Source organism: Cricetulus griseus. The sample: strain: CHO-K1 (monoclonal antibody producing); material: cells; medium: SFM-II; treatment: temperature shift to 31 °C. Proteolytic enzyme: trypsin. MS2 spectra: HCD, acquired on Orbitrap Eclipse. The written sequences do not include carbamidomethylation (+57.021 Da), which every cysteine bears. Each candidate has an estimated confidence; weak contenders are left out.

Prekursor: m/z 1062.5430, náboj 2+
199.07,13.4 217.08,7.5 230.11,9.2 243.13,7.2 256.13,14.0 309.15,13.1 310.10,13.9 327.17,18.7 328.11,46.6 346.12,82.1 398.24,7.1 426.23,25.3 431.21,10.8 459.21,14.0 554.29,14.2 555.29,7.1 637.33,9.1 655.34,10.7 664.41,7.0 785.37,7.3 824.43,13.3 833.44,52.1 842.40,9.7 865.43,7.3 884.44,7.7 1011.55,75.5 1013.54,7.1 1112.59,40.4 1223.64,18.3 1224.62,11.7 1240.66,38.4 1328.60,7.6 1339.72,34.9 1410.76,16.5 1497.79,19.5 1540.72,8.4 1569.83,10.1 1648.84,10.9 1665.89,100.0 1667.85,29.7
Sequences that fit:
1. ESEIPASAVQTPSYGFSLLK	0.99
Calculated monoisotopic mass: 2123.0787 Da | Precursor error: -3.4 ppm | Explained intensity: 84% | Measured neutral mass: 2123.071 Da | Residues whose order the peaks leave open: E1-S2, P5-A6, P12-Y14, G15-K20
Fragment ions: 664.41 y6 | 1011.55 y9 | 1112.59 y10 | 1240.66 y11 | 1339.72 y12 | 1410.76 y13 | 1497.79 y14 | 1665.89 y16 | 833.44 y16 2+ | 217.08 b2 | 346.12 b3 | 459.21 b4 | 785.37 b8 | 884.44 b9 | 1223.64 y11-NH3 | 1648.84 y16-NH3 | 824.43 y16-H2O 2+ | 199.07 b2-H2O | 328.11 b3-H2O | 431.21 a4 | 230.11 internal QT | 243.13 internal EI | 256.13 internal PAS | 309.15 internal QTP-H2O | 327.17 internal QTP | 426.23 internal VQTP | 554.29 internal PASAVQ